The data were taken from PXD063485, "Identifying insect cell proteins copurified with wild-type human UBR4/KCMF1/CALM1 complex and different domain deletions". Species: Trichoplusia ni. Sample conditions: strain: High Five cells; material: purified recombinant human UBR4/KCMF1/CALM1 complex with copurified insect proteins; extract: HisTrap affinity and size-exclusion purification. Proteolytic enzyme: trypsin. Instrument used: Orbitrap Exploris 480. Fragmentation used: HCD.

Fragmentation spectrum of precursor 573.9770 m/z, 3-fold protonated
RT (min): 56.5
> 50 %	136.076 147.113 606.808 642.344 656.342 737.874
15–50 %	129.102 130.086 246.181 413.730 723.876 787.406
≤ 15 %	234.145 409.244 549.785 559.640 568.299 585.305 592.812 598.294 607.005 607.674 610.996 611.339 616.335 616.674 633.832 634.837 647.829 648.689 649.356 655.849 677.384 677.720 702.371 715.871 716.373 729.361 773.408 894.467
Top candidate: (carb)-LRIREDNTGNVYVK
Reliability: medium, 65%
Peak assignments: {"b(11) 2+": 656.342, "b(12) 2+": 737.874, "b(10) 2+": 606.808, "imm. Y": 136.076, "y(1)": 147.113, "a(1)": 129.102, "y(1)-NH3": 130.086, "b(6) 2+": 413.730, "y(2)": 246.181, "b(13) 2+": 787.406, "y(13)-H2O 2+": 773.408, "b(9) 2+": 549.785, "b(12)-NH3 2+": 729.361, "prec-NH3 3+": 568.299, "y(11) 2+": 647.829, "b(10)-NH3 2+": 598.294, "y(3)": 409.244, "y(8)": 894.467}